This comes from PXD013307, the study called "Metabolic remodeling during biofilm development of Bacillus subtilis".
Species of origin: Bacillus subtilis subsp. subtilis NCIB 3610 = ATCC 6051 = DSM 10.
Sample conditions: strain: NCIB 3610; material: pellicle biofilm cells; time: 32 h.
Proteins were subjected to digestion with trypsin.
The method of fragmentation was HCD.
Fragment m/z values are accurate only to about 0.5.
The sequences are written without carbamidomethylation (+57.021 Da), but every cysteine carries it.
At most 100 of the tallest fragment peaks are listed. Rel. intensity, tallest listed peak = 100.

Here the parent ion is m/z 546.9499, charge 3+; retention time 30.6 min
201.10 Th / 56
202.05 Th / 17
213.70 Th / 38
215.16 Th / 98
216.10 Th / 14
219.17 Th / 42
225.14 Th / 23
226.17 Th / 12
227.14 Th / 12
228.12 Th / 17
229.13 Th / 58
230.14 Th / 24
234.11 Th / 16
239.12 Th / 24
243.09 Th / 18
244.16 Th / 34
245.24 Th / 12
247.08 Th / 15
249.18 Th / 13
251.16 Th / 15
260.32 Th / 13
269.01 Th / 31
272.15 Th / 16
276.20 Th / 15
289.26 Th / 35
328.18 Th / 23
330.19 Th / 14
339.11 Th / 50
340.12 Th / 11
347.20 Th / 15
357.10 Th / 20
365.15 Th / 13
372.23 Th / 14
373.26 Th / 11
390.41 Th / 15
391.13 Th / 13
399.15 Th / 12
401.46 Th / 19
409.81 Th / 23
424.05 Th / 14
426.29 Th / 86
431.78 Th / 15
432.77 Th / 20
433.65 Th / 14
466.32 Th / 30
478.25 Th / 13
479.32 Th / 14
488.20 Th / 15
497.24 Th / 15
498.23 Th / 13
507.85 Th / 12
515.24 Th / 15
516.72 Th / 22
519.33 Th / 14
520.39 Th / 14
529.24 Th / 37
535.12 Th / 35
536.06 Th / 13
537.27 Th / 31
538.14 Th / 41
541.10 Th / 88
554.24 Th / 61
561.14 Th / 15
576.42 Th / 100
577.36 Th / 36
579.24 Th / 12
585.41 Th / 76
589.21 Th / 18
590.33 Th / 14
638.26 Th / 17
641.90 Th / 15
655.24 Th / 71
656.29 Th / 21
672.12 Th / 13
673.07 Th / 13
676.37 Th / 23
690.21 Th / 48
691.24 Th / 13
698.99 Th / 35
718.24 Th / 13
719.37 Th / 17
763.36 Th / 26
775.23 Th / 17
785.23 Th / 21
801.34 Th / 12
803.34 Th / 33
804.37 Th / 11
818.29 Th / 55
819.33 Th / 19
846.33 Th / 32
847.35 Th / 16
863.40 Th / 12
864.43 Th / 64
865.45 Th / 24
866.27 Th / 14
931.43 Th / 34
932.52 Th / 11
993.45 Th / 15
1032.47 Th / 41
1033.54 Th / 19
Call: ELNLHTLYTQHNR, secure, 99%
Elemental formula: C71H111N23O22; Mass error: +0.3 ppm; Explained intensity: 36%; Bond coverage: 10 of 12; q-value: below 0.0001; Taxon: Bacillus subtilis; Measured neutral mass: 1637.828 Da; Order not shown by the fragments: E1-L2, N12-R13
Assignments: {"213.70": "y3++", "215.16": "a2+", "243.09": "b2+", "289.26": "y2+", "357.10": "b3+", "409.81": "y6++", "426.29": "y3+", "466.32": "y7++", "516.72": "y8++", "541.10": "precursor-H2O+++", "554.24": "y4+", "585.41": "y9++", "638.26": "y5-NH3+", "641.90": "y10++", "655.24": "y5+", "656.29": "y5+ isotope", "698.99": "y11++", "818.29": "y6+", "819.33": "y6+ isotope", "931.43": "y7+", "932.52": "y7+ isotope", "1032.47": "y8+", "1033.54": "y8+ isotope"}